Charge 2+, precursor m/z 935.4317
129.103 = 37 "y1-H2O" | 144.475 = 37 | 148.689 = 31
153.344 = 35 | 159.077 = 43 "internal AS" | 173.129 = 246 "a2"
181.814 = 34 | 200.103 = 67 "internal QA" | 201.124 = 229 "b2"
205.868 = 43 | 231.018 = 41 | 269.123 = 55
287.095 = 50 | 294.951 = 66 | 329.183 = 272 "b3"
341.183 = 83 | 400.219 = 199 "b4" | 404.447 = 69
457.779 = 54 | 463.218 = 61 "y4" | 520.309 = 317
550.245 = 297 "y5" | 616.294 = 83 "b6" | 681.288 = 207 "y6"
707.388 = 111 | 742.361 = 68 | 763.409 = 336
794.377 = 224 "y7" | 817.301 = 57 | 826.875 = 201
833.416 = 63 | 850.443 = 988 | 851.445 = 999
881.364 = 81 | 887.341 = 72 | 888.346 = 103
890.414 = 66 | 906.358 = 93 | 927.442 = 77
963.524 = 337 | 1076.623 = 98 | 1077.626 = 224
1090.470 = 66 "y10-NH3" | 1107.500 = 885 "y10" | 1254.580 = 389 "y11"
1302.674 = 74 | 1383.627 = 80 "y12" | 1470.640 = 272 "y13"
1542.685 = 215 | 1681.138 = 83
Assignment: SLQASEFPSELMSNDSK
Reliability: 0.99
Other possibilities: none close
Modified residues: none
Chemical formula: C78H124N20O31S
Share of listed intensity explained: 41%
Backbone bonds with an ion: 10 of 16
Species: Homo sapiens
Neutral mass: 1868.849 Da
Order taken from the database: S1-L2, P8-E10, N14-K17

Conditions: Source species: Homo sapiens. Spectra were acquired by HCD fragmentation.